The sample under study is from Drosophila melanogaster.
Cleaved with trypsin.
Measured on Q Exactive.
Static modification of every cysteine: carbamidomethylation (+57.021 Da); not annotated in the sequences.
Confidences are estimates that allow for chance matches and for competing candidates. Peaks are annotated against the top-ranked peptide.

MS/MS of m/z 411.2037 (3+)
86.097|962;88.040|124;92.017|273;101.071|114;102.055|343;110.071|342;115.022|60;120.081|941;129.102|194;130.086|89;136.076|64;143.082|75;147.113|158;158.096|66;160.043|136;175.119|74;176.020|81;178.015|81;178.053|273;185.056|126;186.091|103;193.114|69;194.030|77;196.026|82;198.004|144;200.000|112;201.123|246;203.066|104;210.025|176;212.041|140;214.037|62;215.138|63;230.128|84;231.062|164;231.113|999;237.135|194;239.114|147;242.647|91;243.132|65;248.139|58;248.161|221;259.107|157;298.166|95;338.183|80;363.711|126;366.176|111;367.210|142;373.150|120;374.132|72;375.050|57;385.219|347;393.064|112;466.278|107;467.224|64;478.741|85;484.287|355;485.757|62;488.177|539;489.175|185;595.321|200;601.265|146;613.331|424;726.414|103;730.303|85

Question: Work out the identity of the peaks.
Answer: 147.113 y1, 248.161 y2, 385.219 y3, 193.114 y3++, 484.287 y4, 242.647 y4++, 613.331 y5, 726.414 y6, 363.711 y6++, 478.741 y8++, 129.102 y1-H2O, 130.086 y1-NH3, 367.210 y3-H2O, 466.278 y4-H2O, 595.321 y5-H2O, 298.166 y5-H2O++, 259.107 b2-NH3, 373.150 b3-H2O, 374.132 b3-NH3, 488.177 b4-H2O, 601.265 b5-H2O, 730.303 b6-H2O, 101.071 a1, 248.139 a2, 203.066 int DD-CO, 215.138 int LE-CO, 231.062 int DD, 237.135 int VH, 239.114 int HT, 243.132 int LE, 338.183 int VHT, 366.176 int EVH, 467.224 int EVHT, 86.097 imm L/I, 88.040 imm D, 102.055 imm E, 110.071 imm H, 120.081 imm F

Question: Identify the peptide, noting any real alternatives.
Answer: QFDDLEVHTK - confident, 99%

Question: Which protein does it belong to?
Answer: Spectrin beta chain (beta-Spec, Q00963), residues 1361 to 1370 (other genes whose proteins hold it: 1).

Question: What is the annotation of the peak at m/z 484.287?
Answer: m/z 484.287 represents y4, namely the last 4 residues (VHTK), charge 1+.